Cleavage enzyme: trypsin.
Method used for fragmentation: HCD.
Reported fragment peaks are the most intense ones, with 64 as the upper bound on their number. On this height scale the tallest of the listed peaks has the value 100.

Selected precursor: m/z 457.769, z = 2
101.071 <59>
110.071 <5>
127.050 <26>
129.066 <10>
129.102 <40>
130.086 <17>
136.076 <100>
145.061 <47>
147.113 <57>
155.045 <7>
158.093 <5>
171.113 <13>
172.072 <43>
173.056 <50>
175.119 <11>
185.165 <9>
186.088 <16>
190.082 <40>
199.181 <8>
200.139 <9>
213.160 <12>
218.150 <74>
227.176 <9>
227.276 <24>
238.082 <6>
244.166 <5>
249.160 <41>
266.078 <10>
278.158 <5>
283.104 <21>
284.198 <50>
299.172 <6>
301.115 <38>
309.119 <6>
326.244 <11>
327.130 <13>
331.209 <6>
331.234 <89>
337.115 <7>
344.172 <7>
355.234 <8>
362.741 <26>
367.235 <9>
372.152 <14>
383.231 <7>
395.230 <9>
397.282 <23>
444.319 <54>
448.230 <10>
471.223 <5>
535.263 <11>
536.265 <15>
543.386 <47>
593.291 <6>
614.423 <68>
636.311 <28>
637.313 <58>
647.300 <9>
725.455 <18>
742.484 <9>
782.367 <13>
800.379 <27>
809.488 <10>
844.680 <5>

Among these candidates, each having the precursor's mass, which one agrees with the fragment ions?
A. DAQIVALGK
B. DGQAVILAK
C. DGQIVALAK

Option B. b and y ions matched in the spectrum: 2 for A, 11 for B and 7 for C.

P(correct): 99%
What each peak is: 147.11 y_1, 218.15 y_2, 331.23 y_3, 444.32 y_4, 543.39 y_5, 614.42 y_6, 742.48 y_7, 173.06 b_2, 301.12 b_3, 372.15 b_4, 471.22 b_5, 129.10 y_1-H2O, 130.09 y_1-NH3, 200.14 y_2-H2O, 725.46 y_7-NH3, 155.05 b_2-H2O, 283.10 b_3-H2O, 145.06 a_2, 158.09 internal-GQ-CO, 171.11 internal-AV, 185.17 internal-VI-CO, 186.09 internal-GQ, 199.18 internal-IL-CO, 213.16 internal-VI, 227.18 internal-IL, 284.20 internal-AVI, 299.17 internal-QAV, 326.24 internal-VIL, 397.28 internal-AVIL, 101.07 immonium Q